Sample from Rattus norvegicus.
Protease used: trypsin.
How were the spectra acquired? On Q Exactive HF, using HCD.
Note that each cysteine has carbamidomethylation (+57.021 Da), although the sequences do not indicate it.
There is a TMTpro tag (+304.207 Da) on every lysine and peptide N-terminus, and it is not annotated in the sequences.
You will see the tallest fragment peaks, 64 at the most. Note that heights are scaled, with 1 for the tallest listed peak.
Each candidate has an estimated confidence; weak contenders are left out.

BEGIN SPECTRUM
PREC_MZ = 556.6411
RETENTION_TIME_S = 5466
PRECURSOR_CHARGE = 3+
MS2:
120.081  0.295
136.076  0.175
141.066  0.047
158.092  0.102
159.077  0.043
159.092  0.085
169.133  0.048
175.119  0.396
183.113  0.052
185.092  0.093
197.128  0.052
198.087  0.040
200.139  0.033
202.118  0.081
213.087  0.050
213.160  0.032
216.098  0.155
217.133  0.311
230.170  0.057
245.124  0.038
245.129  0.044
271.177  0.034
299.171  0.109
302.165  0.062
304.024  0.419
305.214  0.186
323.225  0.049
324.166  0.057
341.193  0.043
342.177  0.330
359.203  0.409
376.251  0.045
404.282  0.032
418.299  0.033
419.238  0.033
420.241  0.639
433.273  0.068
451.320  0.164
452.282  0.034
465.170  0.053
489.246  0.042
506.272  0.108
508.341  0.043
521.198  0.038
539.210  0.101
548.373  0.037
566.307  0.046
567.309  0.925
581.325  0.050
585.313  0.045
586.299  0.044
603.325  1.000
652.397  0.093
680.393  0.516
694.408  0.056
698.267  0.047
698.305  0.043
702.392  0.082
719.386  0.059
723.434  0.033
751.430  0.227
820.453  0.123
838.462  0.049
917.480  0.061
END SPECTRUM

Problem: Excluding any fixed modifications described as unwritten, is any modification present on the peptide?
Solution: Yes. What should be reported: deamidation on N1.

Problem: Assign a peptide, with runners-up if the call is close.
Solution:
* N[+0.9840]FLASQVPFPSR: secure

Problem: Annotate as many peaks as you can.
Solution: immonium F at 120.081 | int. AS-H2O at 141.066 | y1-NH3 at 158.092 | int. AS at 159.077 | int. VP-CO at 169.133 | y1 at 175.119 | int. PS at 185.092 | int. VP at 197.128 | int. SQ-H2O at 198.087 | int. SQ at 216.098 | y2-NH3 at 245.124 | y4-NH3 2+ at 245.129 | y5 2+ at 302.165 | intact tag at 305.214 | y3-H2O at 341.193 | y3-NH3 at 342.177 | y3 at 359.203 | b1 at 420.241 | y4-NH3 at 489.246 | y4 at 506.272 | b2 at 567.309 | y5-H2O at 585.313 | y5-NH3 at 586.299 | y5 at 603.325 | a3 at 652.397 | b3 at 680.393 | y6 at 702.392 | a4 at 723.434 | b4 at 751.430 | b5-H2O at 820.453 | b5 at 838.462 | y8 at 917.480

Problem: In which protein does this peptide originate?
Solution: 3-hydroxyacyl-CoA dehydrogenase type-2 (Hsd17b10, O70351), residues 215 to 226.

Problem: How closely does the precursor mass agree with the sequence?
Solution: The error is +0.7 ppm relative to the theoretical m/z of 556.6407.

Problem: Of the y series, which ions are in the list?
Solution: y1, y3, y4, y5, y6 and y8.